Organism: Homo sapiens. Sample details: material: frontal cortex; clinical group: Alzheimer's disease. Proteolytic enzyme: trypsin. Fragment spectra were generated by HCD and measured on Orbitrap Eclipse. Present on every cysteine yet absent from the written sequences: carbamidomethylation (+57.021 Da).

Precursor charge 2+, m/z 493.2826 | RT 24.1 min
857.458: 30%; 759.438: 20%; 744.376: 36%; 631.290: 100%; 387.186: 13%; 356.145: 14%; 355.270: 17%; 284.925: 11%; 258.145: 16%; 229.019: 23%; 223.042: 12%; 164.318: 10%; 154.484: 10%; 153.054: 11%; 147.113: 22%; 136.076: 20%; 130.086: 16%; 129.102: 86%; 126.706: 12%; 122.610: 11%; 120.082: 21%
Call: KLIPEEEK (firm)
Chemical formula: C44H76N10O15 | Precursor mass error: +1.5 ppm | Bonds covered: 4 of 7 | Protein's organism: Homo sapiens | Observed mass: 984.551 Da
Interpreted peaks: 129.102: y_1-H2O; 130.086: y_1-NH3; 147.113: y_1; 258.145: y_2-H2O; 355.270: b_3; 356.145: internal-PEE; 387.186: y_3-H2O; 631.290: y_5; 744.376: y_6; 857.458: y_7